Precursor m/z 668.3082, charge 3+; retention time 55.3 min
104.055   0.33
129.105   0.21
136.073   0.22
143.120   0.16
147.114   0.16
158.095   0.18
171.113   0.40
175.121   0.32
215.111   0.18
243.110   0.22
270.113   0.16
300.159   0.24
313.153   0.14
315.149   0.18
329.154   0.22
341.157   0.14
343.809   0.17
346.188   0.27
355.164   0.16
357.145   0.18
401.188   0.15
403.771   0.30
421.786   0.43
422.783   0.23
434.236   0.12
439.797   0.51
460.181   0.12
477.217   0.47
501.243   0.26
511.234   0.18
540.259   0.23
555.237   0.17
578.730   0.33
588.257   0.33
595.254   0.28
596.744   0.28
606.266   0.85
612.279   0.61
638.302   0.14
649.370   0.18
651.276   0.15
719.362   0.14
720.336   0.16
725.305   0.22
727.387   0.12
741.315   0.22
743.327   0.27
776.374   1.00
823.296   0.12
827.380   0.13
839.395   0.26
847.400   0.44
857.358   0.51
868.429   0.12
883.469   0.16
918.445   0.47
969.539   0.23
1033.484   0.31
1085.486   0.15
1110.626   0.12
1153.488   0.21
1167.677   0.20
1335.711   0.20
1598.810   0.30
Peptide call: TPNGNQMNLDAAGIEMNGR (99%)
Molecular formula: C79H131N27O30S2
Calculated mass: 2001.8997 Da
Explained intensity: 52%
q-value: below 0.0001
Observed mass: 2001.903 Da
Annotation:
104.055   0.33 [immonium M]
129.105   0.21 [?]
136.073   0.22 [?]
143.120   0.16 [?]
147.114   0.16 [?]
158.095   0.18 [y1-NH3]
171.113   0.40 [a2]
175.121   0.32 [y1]
215.111   0.18 [y2-NH3]
243.110   0.22 [NQ internal]
270.113   0.16 [?]
300.159   0.24 [LDA internal]
313.153   0.14 [b3]
315.149   0.18 [?]
329.154   0.22 [y3-NH3]
341.157   0.14 [?]
343.809   0.17 [?]
346.188   0.27 [y3]
355.164   0.16 [?]
357.145   0.18 [?]
401.188   0.15 [?]
403.771   0.30 [?]
421.786   0.43 [?]
422.783   0.23 [?]
434.236   0.12 [?]
439.797   0.51 [?]
460.181   0.12 [?]
477.217   0.47 [y4]
501.243   0.26 [?]
511.234   0.18 [?]
540.259   0.23 [?]
555.237   0.17 [?]
578.730   0.33 [?]
588.257   0.33 [y5-H2O]
595.254   0.28 [b6-NH3]
596.744   0.28 [?]
606.266   0.85 [y5]
612.279   0.61 [b6]
638.302   0.14 [?]
649.370   0.18 [?]
651.276   0.15 [?]
719.362   0.14 [y6]
720.336   0.16 [?]
725.305   0.22 [b7-H2O]
727.387   0.12 [?]
741.315   0.22 [?]
743.327   0.27 [b7]
776.374   1.00 [y7]
823.296   0.12 [?]
827.380   0.13 [?]
839.395   0.26 [?]
847.400   0.44 [y8]
857.358   0.51 [b8]
868.429   0.12 [?]
883.469   0.16 [?]
918.445   0.47 [y9]
969.539   0.23 [?]
1033.484   0.31 [y10]
1085.486   0.15 [b10]
1110.626   0.12 [?]
1153.488   0.21 [?]
1167.677   0.20 [?]
1335.711   0.20 [?]
1598.810   0.30 [?]

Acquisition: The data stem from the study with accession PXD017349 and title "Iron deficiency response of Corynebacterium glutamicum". Sample organism: Corynebacterium glutamicum ATCC 13032. The study examines how the soil bacterium Corynebacterium glutamicum adjusts its proteome to iron limitation during growth in glucose minimal medium. Wild-type cells were grown with regular (36 µM) or low (1 µM) iron in biological triplicates, with technical replicates, and harvested in late exponential phase. They were analysed by shotgun nanoLC-MS/MS and SWATH-MS quantification. Experimental condition: strain: ATCC 13032; genotype: wild type; material: cells; medium: glucose minimal medium; time: late exponential phase; treatment: regular iron; dose: 36 µM iron. Protease used: trypsin. Instrument of acquisition: TripleTOF 6600.